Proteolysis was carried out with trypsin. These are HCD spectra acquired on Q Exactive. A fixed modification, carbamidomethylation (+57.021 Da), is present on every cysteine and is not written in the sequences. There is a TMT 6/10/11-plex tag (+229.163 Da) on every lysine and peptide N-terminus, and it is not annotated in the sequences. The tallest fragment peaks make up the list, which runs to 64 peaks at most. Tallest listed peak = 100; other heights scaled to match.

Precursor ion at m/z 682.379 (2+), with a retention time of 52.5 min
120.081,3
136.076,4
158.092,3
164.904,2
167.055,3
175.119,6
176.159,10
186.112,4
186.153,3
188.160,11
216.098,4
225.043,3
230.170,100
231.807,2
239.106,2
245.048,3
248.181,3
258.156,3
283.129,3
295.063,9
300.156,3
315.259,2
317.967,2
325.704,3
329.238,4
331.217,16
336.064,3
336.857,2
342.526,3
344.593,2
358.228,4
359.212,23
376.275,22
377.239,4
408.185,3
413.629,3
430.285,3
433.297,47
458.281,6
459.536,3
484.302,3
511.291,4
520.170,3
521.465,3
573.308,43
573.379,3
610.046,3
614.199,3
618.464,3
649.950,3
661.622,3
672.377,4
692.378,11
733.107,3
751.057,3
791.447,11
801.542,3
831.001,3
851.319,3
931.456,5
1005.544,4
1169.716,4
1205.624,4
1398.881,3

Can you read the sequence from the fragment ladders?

From precursor m/z 682.379 and charge 2+, the neutral mass comes to 1362.743 Da.

Reading from the C-terminal end, the y series starts at water plus a proton (19.018):
y1 376.275: +357.257 = K(+229.16)
y2 433.297: +57.022 = G
y 692.378: +259.081 = tentatively C(+57.02) + V, or M + Q, order unknown
y 791.447: +99.069 = V
y 1005.544: +214.097 = tentatively D + V, order unknown
MH+ minus the last y ion: 358.21 = E with the terminal +229.16

b series, N-terminal residue first, counted from a proton (1.007):
b1 359.212: +358.205 = E with the terminal +229.16
b2 458.281: +99.069 = V
b3 573.308: +115.027 = D
b4 672.377: +99.069 = V
b 931.456: +259.079 = a stretch of undetermined residues
Gap between the last b ion and the whole peptide (MH+, less water): 414.28 = tentatively G + K(+229.16), order unknown

The steps fix EVDV{259.079}GK, where a mass stands for residues that they leave open.

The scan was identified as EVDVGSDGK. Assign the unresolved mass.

259.079 = GSD (calculated 259.080)
The whole peptide comes to 1362.740 Da, against 1362.743 measured.

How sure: 0.95
Peak labels:
230.170 cleaved tag
331.217 a1
359.212 b1
376.275 y1
430.285 a2
433.297 y2
458.281 b2
573.308 b3
672.377 b4
692.378 y5
791.447 y6
931.456 b7
1005.544 y8